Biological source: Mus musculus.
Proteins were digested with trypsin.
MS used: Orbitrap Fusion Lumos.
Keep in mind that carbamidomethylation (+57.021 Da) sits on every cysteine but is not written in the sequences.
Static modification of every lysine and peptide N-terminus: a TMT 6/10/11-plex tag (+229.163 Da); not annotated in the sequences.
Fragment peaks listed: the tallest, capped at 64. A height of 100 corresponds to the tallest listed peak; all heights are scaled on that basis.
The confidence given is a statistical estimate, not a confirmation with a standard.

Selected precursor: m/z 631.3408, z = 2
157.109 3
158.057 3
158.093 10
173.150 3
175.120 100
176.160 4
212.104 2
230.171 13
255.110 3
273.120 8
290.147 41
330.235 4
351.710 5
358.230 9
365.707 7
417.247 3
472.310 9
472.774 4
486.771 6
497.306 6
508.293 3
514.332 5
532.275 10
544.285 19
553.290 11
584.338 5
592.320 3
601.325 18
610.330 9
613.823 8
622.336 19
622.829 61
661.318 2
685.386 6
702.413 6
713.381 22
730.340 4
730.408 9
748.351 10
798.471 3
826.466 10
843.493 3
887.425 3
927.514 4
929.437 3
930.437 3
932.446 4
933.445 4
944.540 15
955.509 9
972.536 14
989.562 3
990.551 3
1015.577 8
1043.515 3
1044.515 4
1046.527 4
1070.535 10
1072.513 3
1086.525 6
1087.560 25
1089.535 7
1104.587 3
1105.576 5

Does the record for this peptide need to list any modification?
No.

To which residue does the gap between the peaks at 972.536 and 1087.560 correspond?
The distance between the peaks is 115.024, which fits the residue mass of aspartate (D), 115.027.

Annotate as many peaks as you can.
175.120  y1 +R
290.147  y2 +D
532.275  y4 +LE
661.318  y5 +E
748.351  y6 +S
358.230  b1 +Q
514.332  b2 +R
730.408  b4 +SE
365.707  b4(2+)
843.493  b5 +L
972.536  b6 +E
486.771  b6(2+)
1087.560  b7 +D
544.285  b7(2+)
157.109  y1-H2O
158.093  y1-NH3
273.120  y2-NH3
730.340  y6-H2O
887.425  y7-NH3
497.306  b2-NH3
584.338  b3-NH3
713.381  b4-NH3
826.466  b5-NH3
955.509  b6-NH3
1070.535  b7-NH3
330.235  a1
702.413  a4
944.540  a6
622.336  p-H2O(2+)
622.829  p-NH3(2+)
230.171  tag ion

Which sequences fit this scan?
  QRSELEDR (99%)

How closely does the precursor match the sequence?
+3.6 ppm, based on a calculated m/z of 631.3385.

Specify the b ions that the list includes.
b1, b2, b4, b5, b6 and b7.

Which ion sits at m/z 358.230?
m/z 358.230 represents b1, namely the first residue (Q), charge 1+.